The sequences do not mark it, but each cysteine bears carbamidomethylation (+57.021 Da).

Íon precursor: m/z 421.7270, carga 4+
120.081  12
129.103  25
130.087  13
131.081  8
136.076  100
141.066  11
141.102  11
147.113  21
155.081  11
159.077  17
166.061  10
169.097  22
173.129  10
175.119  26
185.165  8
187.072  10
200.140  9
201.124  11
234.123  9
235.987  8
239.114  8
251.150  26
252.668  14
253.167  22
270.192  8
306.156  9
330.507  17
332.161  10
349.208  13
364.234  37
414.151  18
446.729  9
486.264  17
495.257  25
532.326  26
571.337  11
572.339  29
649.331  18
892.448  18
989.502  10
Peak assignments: 147.11 = y1 +K | 349.21 = y3 +TT | 486.26 = y4 +H | 649.33 = y5 +Y | 892.45 = y8 +GSV | 446.73 = y8(2+) | 989.50 = y9 +P | 495.26 = y9(2+) | 330.51 = y9(3+) | 364.23 = b3 +ILH | 532.33 = b5 +PA | 129.10 = y1-18 | 130.09 = y1-17 | 141.10 = internal PA-28 | 155.08 = internal PG | 169.10 = internal PA | 239.11 = internal HT | 251.15 = internal LH | 306.16 = internal HPA | 332.16 = internal PAY | 136.08 = Y immonium
Likeliest peptide: ILHPAYPGSVYHTTK, firm
Chemical formula: C79H118N20O21; Calculated mass: 1682.8780 Da; Precursor mass error: +0.5 ppm; Matched intensity: 64%; Bonds covered: 8 of 14; Taxon: Ectocarpus siliculosus; Observed mass: 1682.879 Da; Residues the ladder does not order: I1-H3, P4-A5, G8-V10

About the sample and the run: The analysed material came from Ectocarpus siliculosus. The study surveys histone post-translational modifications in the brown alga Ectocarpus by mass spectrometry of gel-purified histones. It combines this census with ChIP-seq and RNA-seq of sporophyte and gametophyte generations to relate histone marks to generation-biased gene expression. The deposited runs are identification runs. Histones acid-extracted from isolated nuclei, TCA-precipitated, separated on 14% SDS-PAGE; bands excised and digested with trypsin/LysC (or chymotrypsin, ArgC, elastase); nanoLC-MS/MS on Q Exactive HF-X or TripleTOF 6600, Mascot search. The sample: strain: Ec32; material: histones from isolated nuclei; extract: acid-extracted histones, SDS-PAGE gel band, protease digest. The protease here was trypsin. Precursors were fragmented using HCD; instrument: Q Exactive HF-X.